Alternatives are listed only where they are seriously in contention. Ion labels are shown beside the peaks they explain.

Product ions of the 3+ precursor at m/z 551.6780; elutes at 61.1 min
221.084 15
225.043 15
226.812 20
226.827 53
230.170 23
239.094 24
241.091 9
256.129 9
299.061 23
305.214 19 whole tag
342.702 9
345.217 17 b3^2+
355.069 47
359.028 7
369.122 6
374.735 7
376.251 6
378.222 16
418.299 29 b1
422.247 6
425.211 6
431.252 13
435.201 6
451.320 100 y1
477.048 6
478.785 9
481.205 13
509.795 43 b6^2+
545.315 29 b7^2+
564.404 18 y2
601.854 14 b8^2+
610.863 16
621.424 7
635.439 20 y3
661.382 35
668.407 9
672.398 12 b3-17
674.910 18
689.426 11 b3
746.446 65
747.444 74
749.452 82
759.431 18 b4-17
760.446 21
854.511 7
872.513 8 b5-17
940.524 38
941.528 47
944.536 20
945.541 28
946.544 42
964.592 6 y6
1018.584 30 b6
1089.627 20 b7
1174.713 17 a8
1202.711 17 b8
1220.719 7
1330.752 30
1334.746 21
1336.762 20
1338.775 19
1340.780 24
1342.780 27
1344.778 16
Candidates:
* (+304.21)-LRDSIEAIK(+304.21) (0.98)
Modifications: a TMTpro tag on the N-terminus and a TMTpro tag on K9
Chemical formula: C61[13C]14H131N15[15N]4O21
Monoisotopic mass: 1652.0118 Da
Explained intensity: 30%
Backbone bonds with an ion: 5 of 8
Source protein: UvrABC system protein C (uvrC, Q6MKS2)
Residues: 232-240
Organism: Bdellovibrio bacteriovorus
Precursor neutral mass: 1652.012 Da

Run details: Material from Bdellovibrio bacteriovorus HD100 was analysed. The protease here was trypsin. Acquired on Orbitrap Fusion Lumos.